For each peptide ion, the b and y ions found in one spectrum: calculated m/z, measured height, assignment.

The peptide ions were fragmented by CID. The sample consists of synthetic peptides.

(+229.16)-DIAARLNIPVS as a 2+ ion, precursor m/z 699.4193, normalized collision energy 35
302.171  10 = y3
345.197  21 = b1
378.732  4 = b5 2+
399.745  2 = y7 2+
415.255  2 = y4
435.264  3 = y8 2+
458.281  8 = b2
492.295  30 = b7 2+
527.324  9 = y10 2+
529.318  11 = b3
548.837  42 = b8 2+
597.364  72 = b9 2+
600.355  14 = b4
642.382  63 = y6
646.898  100 = b10 2+
756.457  4 = b5
798.483  5 = y7
869.541  8 = b6
940.557  12 = y9
983.584  11 = b7
1053.641  18 = y10
1096.668  28 = b8

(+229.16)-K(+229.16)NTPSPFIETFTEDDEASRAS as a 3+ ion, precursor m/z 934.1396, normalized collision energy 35
333.188  2 = y3
351.239  3 = b2 2+
401.763  14 = b3 2+
420.220  4 = y4
425.680  1 = y8 2+
450.289  2 = b4 2+
490.202  1 = y9 2+
491.257  14 = y5
493.805  36 = b5 2+
540.726  1 = y10 2+
542.332  7 = b6 2+
587.428  13 = b1
614.260  6 = y11 2+
615.866  100 = b7 2+
620.300  36 = y6
664.784  3 = y12 2+
672.408  54 = b8 2+
701.471  11 = b2
729.305  7 = y13 2+
735.327  43 = y7
736.929  84 = b9 2+
785.847  8 = y14 2+
787.453  44 = b10 2+
802.519  19 = b3
850.354  37 = y8
859.381  5 = y15 2+
860.987  36 = b11 2+
899.571  75 = b4
907.908  17 = y16 2+
911.511  30 = b12 2+
951.424  2 = y17 2+
976.032  9 = b13 2+
979.396  29 = y9
986.604  27 = b5
999.950  5 = y18 2+
1033.546  45 = b14 2+
1050.474  1 = y19 2+
1080.444  64 = y10
1083.656  3 = b6
1091.059  46 = b15 2+
1107.495  4 = y20 2+
1155.581  17 = b16 2+
1191.099  8 = b17 2+
1227.512  41 = y11
1230.725  13 = b7
1234.615  8 = b18 2+
1312.666  4 = b19 2+
1328.560  40 = y12
1343.809  8 = b8
1457.603  26 = y13
1472.851  6 = b9
1570.687  10 = y14
1573.899  3 = b10
1717.755  2 = y15
1814.808  5 = y16

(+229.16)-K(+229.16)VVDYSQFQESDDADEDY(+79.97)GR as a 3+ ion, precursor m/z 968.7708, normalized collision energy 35
294.218  4 = b1 2+
343.752  8 = b2 2+
360.123  3 = y5 2+
393.286  6 = b3 2+
417.637  2 = y6 2+
450.800  74 = b4 2+
453.155  3 = y7 2+
475.170  28 = y3
510.669  3 = y8 2+
532.331  12 = b5 2+
568.182  4 = y9 2+
575.847  15 = b6 2+
587.428  18 = b1
590.197  14 = y4
611.698  2 = y10 2+
639.877  59 = b7 2+
676.220  8 = y11 2+
686.497  6 = b2
713.411  51 = b8 2+
719.240  14 = y5
740.249  5 = y12 2+
777.440  41 = b9 2+
785.565  12 = b3
813.783  17 = y13 2+
834.267  24 = y6
841.961  57 = b10 2+
877.812  18 = y14 2+
885.477  31 = b11 2+
900.592  35 = b4
905.304  80 = y7
921.329  23 = y15 2+
942.991  100 = b12 2+
1000.504  77 = b13 2+
1002.860  8 = y16 2+
1020.331  34 = y8
1036.023  22 = b14 2+
1060.374  5 = y17 2+
1063.655  19 = b5
1093.536  59 = b15 2+
1109.908  4 = y18 2+
1135.358  20 = y9
1150.687  12 = b6
1158.058  27 = b16 2+
1159.442  9 = y19 2+
1215.571  40 = b17 2+
1222.390  49 = y10
1278.746  16 = b7
1337.086  8 = b18 2+
1351.432  12 = y11
1365.597  12 = b19 2+
1425.814  11 = b8
1479.491  2 = y12
1553.873  4 = b9
1626.559  7 = y13
1682.915  3 = b10
1841.650  3 = y15

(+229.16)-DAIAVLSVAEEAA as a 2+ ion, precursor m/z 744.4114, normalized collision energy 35
490.214  7 = y5
529.318  4 = b3
589.283  2 = y6
600.355  21 = b4
676.315  4 = y7
699.424  100 = b5
789.399  4 = y8
812.508  11 = b6
888.467  1 = y9
899.540  3 = b7
959.504  3 = y10
998.608  12 = b8
1069.646  7 = b9
1072.589  3 = y11
1198.688  2 = b10

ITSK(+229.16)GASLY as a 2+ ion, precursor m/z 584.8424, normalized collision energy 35
182.081  8 = y1
215.139  7 = b2
295.165  25 = y2
302.171  2 = b3
330.218  4 = b4 2+
382.197  18 = y3
394.247  7 = b6 2+
434.260  1 = y6 2+
437.763  40 = b7 2+
477.777  70 = y7 2+
494.305  100 = b8 2+
510.256  15 = y5
528.300  37 = y8 2+
659.429  27 = b4
716.450  7 = b5
787.488  71 = b6
867.514  7 = y6
874.520  51 = b7
954.546  21 = y7
987.604  8 = b8

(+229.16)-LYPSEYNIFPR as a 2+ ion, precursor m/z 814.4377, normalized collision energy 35
272.172  3 = y2
343.254  27 = b1
419.240  3 = y3
506.318  36 = b2
532.324  3 = y4
603.370  1 = b3
643.314  3 = y10 2+
646.367  2 = y5
690.402  4 = b4
809.430  2 = y6
819.445  8 = b5
938.473  3 = y7
982.508  4 = b6
1025.505  6 = y8
1096.551  13 = b7
1122.558  100 = y9
1209.635  11 = b8
1285.621  49 = y10
1356.704  13 = b9
1453.756  2 = b10

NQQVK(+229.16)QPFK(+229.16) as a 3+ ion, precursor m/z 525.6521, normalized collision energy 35
243.109  7 = b2
310.702  10 = y3 2+
371.167  6 = b3
374.731  2 = y4 2+
376.276  8 = y1
414.250  15 = b5 2+
470.236  28 = b4
478.280  100 = b6 2+
553.360  31 = y5 2+
600.340  6 = b8 2+
602.895  9 = y6 2+
620.397  72 = y3
666.924  14 = y7 2+
730.953  2 = y8 2+
748.456  8 = y4
827.494  2 = b5
955.552  2 = b6

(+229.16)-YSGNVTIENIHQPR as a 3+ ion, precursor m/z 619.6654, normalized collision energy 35
175.119  1 = y1
200.619  1 = y3 2+
272.172  37 = y2
325.690  5 = y5 2+
382.712  16 = y6 2+
393.234  2 = b1
400.230  47 = y3
447.233  10 = y7 2+
480.266  4 = b2
503.775  19 = y8 2+
537.287  100 = b3
554.299  14 = y9 2+
603.833  30 = y10 2+
650.373  22 = y5
651.330  60 = b4
660.854  20 = y11 2+
689.365  3 = y12 2+
729.383  58 = b11 2+
750.398  49 = b5
764.416  49 = y6
793.412  86 = b12 2+
841.939  4 = b13 2+
851.446  56 = b6
893.459  52 = y7
964.530  16 = b7
1006.543  18 = y8
1093.573  10 = b8
1107.591  7 = y9
1207.616  10 = b9
1320.700  14 = y11

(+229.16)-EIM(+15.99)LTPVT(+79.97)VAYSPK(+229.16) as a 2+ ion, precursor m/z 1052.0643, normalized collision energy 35
359.213  17 = b1
376.276  35 = y1
472.297  21 = b2
473.328  100 = y2
560.361  44 = y3
587.310  4 = y8 2+
619.332  17 = b3
635.836  2 = y9 2+
686.360  3 = y10 2+
723.424  38 = y4
732.416  35 = b4
742.902  3 = y11 2+
794.461  58 = y5
816.419  8 = y12 2+
833.464  91 = b5
872.962  10 = y13 2+
893.529  61 = y6
930.517  10 = b6
1029.585  44 = b7
1074.543  5 = y7
1173.612  38 = y8
1270.665  51 = y9
1309.668  4 = b9
1371.712  15 = y10
1380.705  13 = b10
1484.796  4 = y11
1543.768  11 = b11
1630.800  6 = b12
1631.832  9 = y12
1727.853  12 = b13
1744.916  4 = y13

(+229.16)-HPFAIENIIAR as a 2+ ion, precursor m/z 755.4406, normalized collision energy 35
367.229  35 = b1
398.239  1 = b5 2+
462.761  2 = b6 2+
519.782  12 = b7 2+
572.330  1 = y10 2+
576.324  7 = b8 2+
586.367  9 = y5
611.350  3 = b3
632.866  1 = b9 2+
682.387  4 = b4
715.410  4 = y6
795.471  4 = b5
828.494  4 = y7
899.531  5 = y8
924.514  6 = b6
1038.557  2 = b7
1046.599  3 = y9
1143.652  100 = y10
1151.641  2 = b8
1264.725  2 = b9
1335.762  2 = b10

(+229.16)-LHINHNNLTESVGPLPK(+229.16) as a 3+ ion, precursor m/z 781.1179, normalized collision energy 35
343.254  1 = b1
376.276  3 = y1
473.328  36 = y2
479.775  3 = b6 2+
480.313  3 = b2
528.319  3 = y8 2+
536.796  11 = b7 2+
578.842  3 = y9 2+
586.413  2 = y3
593.397  25 = b3
635.384  18 = y10 2+
643.862  8 = b9 2+
683.465  60 = y4
692.406  1 = y11 2+
707.440  4 = b4
708.383  34 = b10 2+
740.487  87 = y5
749.427  3 = y12 2+
751.899  13 = b11 2+
801.433  12 = b12 2+
817.957  2 = y13 2+
829.944  100 = b13 2+
839.555  9 = y6
844.499  3 = b5
874.978  2 = y14 2+
878.471  2 = b14 2+
926.587  15 = y7
931.520  1 = y15 2+
935.013  28 = b15 2+
958.542  3 = b6
983.539  2 = b16 2+
1000.050  1 = y16 2+
1055.630  4 = y8
1156.677  4 = y9
1185.669  2 = b8
1658.881  1 = b13